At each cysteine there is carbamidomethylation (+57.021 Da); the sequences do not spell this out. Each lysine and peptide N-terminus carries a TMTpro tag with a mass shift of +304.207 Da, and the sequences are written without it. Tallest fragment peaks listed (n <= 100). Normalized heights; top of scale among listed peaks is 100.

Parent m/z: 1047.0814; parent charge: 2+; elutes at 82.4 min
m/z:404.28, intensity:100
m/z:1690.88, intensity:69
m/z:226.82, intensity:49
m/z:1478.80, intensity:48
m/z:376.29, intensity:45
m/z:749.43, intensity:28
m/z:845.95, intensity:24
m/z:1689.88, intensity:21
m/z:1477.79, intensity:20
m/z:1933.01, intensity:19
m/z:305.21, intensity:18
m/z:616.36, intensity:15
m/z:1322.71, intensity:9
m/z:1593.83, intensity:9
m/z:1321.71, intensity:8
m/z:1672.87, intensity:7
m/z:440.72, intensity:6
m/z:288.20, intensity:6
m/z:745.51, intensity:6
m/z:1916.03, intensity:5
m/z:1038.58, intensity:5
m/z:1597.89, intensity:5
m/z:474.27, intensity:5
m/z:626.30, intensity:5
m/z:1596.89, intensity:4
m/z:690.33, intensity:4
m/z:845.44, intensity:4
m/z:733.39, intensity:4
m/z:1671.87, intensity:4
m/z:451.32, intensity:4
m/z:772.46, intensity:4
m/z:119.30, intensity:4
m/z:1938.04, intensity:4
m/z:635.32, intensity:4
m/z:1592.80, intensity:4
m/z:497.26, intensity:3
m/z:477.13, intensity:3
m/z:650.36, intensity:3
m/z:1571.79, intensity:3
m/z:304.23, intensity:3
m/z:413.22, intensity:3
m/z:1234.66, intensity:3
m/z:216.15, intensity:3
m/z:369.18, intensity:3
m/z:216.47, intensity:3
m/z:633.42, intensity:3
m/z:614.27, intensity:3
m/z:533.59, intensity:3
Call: VPN[Deamidated]GVSGTVIDVQVFTR (85%)
Modified residues: deamidation on N3 | Chemical formula: C87[13C]7H154N22[15N]2O29 | Matched intensity: 50% | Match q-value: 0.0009 | Order taken from the database: G4-V5, G7-D11, Q13-R17
Peak annotations: 305.21 is whole tag | 369.18 is internal-PN[Deamidated]GV | 376.29 is a1 | 404.28 is b1 | 474.27 is internal-VQVF | 616.36 is b3 | 650.36 is y5 | 749.43 is y6 | 772.46 is b5 | 845.44 is y16^2 | 1038.58 is precursor-NH3^2 | 1234.66 is y11 | 1321.71 is y12 | 1322.71 is y12 13C | 1477.79 is y14 | 1592.80 is y15 | 1671.87 is y16-H2O | 1672.87 is y16-NH3 | 1689.88 is y16

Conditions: The protein sample was treated with trypsin for digestion. The measurements were made on Orbitrap Fusion Lumos.